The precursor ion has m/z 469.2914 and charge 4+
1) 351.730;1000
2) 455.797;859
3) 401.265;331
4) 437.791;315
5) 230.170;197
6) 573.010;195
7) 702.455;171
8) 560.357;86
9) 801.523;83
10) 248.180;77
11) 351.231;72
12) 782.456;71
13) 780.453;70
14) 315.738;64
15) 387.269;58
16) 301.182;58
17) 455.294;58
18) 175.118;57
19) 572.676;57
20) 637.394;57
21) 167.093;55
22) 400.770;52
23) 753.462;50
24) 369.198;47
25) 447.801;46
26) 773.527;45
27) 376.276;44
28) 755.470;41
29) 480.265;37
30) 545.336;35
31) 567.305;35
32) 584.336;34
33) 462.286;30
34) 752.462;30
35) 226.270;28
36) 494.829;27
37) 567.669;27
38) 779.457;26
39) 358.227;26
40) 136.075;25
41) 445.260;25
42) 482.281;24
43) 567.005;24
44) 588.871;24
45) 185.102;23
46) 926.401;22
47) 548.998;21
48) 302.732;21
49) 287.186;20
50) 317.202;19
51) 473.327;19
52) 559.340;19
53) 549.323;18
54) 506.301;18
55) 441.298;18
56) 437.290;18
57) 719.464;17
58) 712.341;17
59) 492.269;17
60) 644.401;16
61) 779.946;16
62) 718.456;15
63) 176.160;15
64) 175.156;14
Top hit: [+229.1629]-AGSRPSTAK[+229.1629]PSK[+229.1629]
Posterior probability: 0.90
Formula: C73[13C]12H147N20[15N]3O23 | Monoisotopic mass: 1873.1354 Da | Error: +0.6 ppm | Explained intensity: 11% | From protein: Dystonin (DST, Q03001) | Protein positions: 7540-7551 | Order taken from the database: A1-G2, S6-T7, A8-K9, P10-S11
Fragment ions: 230.170 = tag ion; 301.182 = b4²⁺; 358.227 = b2; 376.276 = y1; 445.260 = b3; 494.829 = y5²⁺; 560.357 = y3; 584.336 = b4-NH3; 588.871 = y7²⁺; 637.394 = y8²⁺

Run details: The sample was obtained from Homo sapiens. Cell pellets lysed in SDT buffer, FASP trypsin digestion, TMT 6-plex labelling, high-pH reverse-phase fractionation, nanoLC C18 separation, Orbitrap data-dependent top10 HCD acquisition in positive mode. Sample conditions: strain: SaOS-2; material: osteosarcoma cells; tmt mix: MST4 overexpression and empty vector control, three replicates each. Digestion enzyme: trypsin. Run on Orbitrap Fusion, fragmented with HCD.